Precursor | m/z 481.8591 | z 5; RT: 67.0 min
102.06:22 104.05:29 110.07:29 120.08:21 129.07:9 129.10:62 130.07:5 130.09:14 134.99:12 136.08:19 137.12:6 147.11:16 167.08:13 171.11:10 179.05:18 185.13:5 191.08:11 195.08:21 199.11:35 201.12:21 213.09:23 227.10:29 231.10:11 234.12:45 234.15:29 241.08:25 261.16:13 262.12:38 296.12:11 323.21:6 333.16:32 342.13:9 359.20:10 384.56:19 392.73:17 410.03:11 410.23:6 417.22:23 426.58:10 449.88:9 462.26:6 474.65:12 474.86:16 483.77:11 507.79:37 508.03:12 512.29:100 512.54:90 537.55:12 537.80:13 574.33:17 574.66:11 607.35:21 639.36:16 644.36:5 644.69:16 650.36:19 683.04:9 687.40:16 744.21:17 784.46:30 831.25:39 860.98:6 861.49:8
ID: EETPEVTKVN(deam)HVEKPPKVESK (prob. 85%); else EETPEVTKVNHVEKPPKVESK via the M+1 peak (prob. 5%)
Either deamidation, or the instrument picked a heavier isotope.
Molecular formula: C105H173N27O37; Calculated monoisotopic mass: 2404.2486 Da; Bond coverage: 10 of 20; Species: Homo sapiens; Neutral mass: 2404.259 Da
Annotated peaks (first sequence): 102.06 a(1), 110.07 imm. H, 129.10 y(1)-H2O, 130.09 y(1)-NH3, 147.11 y(1), 231.10 a(2), 234.15 y(2), 241.08 b(2)-H2O, 323.21 KPP internal, 342.13 b(3)-H2O, 392.73 y(7)++, 410.03 y(18)^5, 410.23 y(18)^5 isotope, 426.58 y(11)+++, 462.26 y(4), 574.33 y(15)+++, 607.35 y(16)+++, 639.36 y(11)++, 650.36 y(17)+++, 687.40 y(6), 784.46 y(7), 860.98 y(15)++

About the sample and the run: Source species: Homo sapiens. The sample: material: cultured cells; method: SILAC triplex (light, medium, heavy), Q Exactive HCD DDA; mixed cell types: embryonic stem cells, embryonic stem cell-derived MSC, bone marrow-derived MSC; extract: cytosolic protein fraction; fraction: 3. The protein sample was treated with trypsin for digestion. Fragmentation by HCD.